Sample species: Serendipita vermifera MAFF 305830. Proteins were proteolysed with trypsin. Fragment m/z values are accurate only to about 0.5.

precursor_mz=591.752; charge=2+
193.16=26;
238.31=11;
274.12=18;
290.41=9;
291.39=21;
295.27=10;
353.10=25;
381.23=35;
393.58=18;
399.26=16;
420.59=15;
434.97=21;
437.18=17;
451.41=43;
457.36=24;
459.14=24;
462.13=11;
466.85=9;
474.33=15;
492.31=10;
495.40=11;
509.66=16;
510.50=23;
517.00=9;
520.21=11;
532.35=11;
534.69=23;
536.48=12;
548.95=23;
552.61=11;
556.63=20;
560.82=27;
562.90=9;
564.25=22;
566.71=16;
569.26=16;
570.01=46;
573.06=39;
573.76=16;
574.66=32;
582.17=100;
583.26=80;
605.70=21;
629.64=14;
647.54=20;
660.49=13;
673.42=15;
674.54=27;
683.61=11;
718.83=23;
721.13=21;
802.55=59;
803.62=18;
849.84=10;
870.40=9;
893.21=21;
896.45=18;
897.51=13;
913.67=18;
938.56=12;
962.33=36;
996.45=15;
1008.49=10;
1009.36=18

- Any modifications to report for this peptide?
  Yes. To report: carbamidomethylation on the N-terminus and carbamidomethylation on C2.

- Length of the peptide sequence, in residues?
  Residue count: 8.

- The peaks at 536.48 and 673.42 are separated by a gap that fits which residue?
  The two peaks differ by 136.94; this matches histidine (H), residue mass 137.06.

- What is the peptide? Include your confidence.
  [Carbamidomethyl]-YC[Carbamidomethyl]EHVFDR (prob. 0.85)

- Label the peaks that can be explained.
  y2 +DR at 290.41 | y3 +F at 437.18 | y4 +V at 536.48 | y5 +H at 673.42 | y6 +E at 802.55 | y7 +C[Carbamidomethyl] at 962.33 | b2 +[Carbamidomethyl]-YC[Carbamidomethyl] at 381.23 | b7 at 1008.49 | b3-H2O at 492.31 | a1 at 193.16 | a2 at 353.10 | y6+i at 803.62

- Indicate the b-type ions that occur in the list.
  b2 and b7.

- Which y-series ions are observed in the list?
  y2, y3, y4, y5, y6 and y7.

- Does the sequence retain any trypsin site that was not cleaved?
  None.

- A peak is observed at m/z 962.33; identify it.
  m/z 962.33, ion y7, the last 7 residues (CEHVFDR), charge 1+.